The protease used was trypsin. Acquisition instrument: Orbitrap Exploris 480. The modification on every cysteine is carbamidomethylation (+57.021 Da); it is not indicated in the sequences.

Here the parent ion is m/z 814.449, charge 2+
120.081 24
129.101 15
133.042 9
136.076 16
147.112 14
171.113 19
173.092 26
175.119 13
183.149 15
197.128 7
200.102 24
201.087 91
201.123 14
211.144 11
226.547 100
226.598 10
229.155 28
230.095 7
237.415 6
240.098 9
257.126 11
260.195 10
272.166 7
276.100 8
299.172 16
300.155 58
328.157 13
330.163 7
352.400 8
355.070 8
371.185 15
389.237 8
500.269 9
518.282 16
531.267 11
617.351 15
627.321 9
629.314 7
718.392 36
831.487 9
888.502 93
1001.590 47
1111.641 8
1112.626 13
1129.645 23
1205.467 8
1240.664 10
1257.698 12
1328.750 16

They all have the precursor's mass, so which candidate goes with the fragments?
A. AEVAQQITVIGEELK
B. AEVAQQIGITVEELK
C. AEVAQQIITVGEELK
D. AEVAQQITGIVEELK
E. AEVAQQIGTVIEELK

The answer is AEVAQQIGITVEELK, option B. Count of matched b and y ions: 13 for A, 16 for B, 13 for C, 14 for D and 14 for E.

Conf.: 99%
Annotation: 888.50 (y(8)) | 201.09 (b(2)) | 300.16 (b(3)) | 1001.59 (y(9)) | 718.39 (y(6)) | 173.09 (a(2)) | 200.10 (AQ internal) | 1129.65 (y(10)) | 171.11 (VA internal) | 299.17 (VAQ internal) | 1328.75 (y(12)) | 518.28 (y(4)) | 129.10 (y(1)-H2O) | 371.19 (b(4)) | 617.35 (y(5)) | 147.11 (y(1)) | 201.12 (TV internal) | 1112.63 (y(10)-NH3) | 1257.70 (y(11)) | 257.13 (QQ internal) | 1240.66 (y(11)-NH3) | 260.20 (y(2)) | 500.27 (y(4)-H2O) | 627.32 (b(6)) | 831.49 (y(7)) | 1111.64 (y(10)-H2O) | 389.24 (y(3)) | 330.16 (TVE internal)